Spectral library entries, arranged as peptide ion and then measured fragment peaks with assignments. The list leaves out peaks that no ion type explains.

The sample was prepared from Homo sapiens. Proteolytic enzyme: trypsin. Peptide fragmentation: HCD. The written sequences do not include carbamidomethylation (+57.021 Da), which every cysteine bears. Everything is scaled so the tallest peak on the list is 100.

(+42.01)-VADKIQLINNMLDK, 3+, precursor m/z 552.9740
129.103 57 y(1)-H2O
130.087 18 y(1)-NH3
147.113 36 y(1)
185.129 10 a(2)
262.140 33 y(2)
341.218 8 int. LIN
342.177 11 int. INN
360.133 37 int. NNM
375.225 28 y(3)
456.248 57 b(4)
473.216 13 int. INNM
506.265 18 y(4)
569.334 39 b(5)
620.309 26 y(5)
697.392 39 b(6)
717.324 19 y(6)-NH3
734.352 100 y(6)
810.471 15 b(7)
847.436 48 y(7)
960.518 27 y(8)
Reliability: 0.98

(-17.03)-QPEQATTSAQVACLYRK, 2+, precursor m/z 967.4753
181.095 5 a(2)
209.091 13 b(2)
240.097 23 int. EQ-H2O
258.107 22 int. EQ
303.211 10 y(2)
329.145 6 int. EQA
338.135 9 b(3)
355.159 37 int. PEQ
438.199 7 a(4)
466.193 99 b(4)
466.272 24 y(3)
537.229 100 b(5)
579.365 12 y(4)
620.264 30 b(6)-H2O
621.260 9 b(6)-NH3
638.278 42 b(6)
699.354 10 y(12)++
721.312 43 b(7)-H2O
734.879 10 y(13)++
739.388 34 y(5)
810.426 79 y(6)
879.387 11 b(9)-H2O
909.499 43 y(7)
958.468 29 p-H2O++
958.968 51 p-NH3++
1037.552 49 y(8)
1108.590 61 y(9)
1124.528 12 b(11)
1195.627 78 y(10)
1296.673 100 y(11)
1397.722 93 y(12)
1468.753 33 y(13)
Reliability: 0.99

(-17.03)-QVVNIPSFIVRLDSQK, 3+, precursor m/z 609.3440
147.112 4 y(1)
157.097 2 int. PS-CO
183.112 8 a(2)
185.091 3 int. PS
200.139 10 int. NI-CO
211.107 2 b(2)
214.118 20 int. VN
228.133 2 int. NI
235.107 2 int. SF
282.180 8 a(3)
310.176 10 b(3)
332.160 3 int. PSF
362.204 5 y(3)
396.223 3 a(4)
424.218 13 b(4)
509.308 3 a(5)
537.304 10 b(5)
553.321 5 y(9)++
596.836 8 y(10)++
636.357 5 y(11)-H2O++
636.855 6 y(11)-NH3++
645.363 100 y(11)++
701.907 11 y(12)++
746.412 3 y(6)
750.417 4 y(13)-NH3++
750.919 4 y(13)-NH3++ iso1
758.928 6 y(13)++
759.427 9 y(13)++ iso1
799.950 3 y(14)-NH3++
845.485 7 y(7)
958.572 5 y(8)
1105.631 6 y(9)
1192.673 6 y(10)
1289.726 7 y(11)
Reliability: 0.99

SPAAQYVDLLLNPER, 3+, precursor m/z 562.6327
136.076 12 Imm-Y
141.102 4 int. PA-CO
158.092 5 y(1)-NH3
169.097 7 int. PA
175.119 53 y(1)
185.092 5 b(2)
199.108 6 int. PE-CO
199.180 9 int. LL-CO
200.103 3 int. AQ
201.109 3 y(3)++
215.103 5 int. VD
227.102 11 int. PE
227.175 5 int. LL
228.134 9 a(3)
229.118 4 int. DL
238.118 5 b(3)-H2O
240.134 5 int. PAA
256.129 8 b(3)
286.150 3 y(2)-H2O
287.134 3 y(2)-NH3
304.161 6 y(2)
327.167 8 b(4)
368.194 10 int. PAAQ
378.165 5 int. YVD
383.206 5 y(3)-H2O
384.187 24 y(3)-NH3
401.214 75 y(3)
437.215 6 b(5)-H2O
455.225 14 b(5)
497.245 4 y(4)-H2O
498.230 30 y(4)-NH3
515.257 83 y(4)
590.294 3 a(6)
600.277 7 b(6)-H2O
611.314 3 y(5)-NH3
618.288 20 b(6)
628.341 100 y(5)
717.357 5 b(7)
741.424 22 y(6)
832.384 28 b(8)
927.453 3 b(9)-H2O
928.457 3 b(9)-H2O iso1
945.468 10 b(9)
969.536 5 y(8)
Reliability: 0.99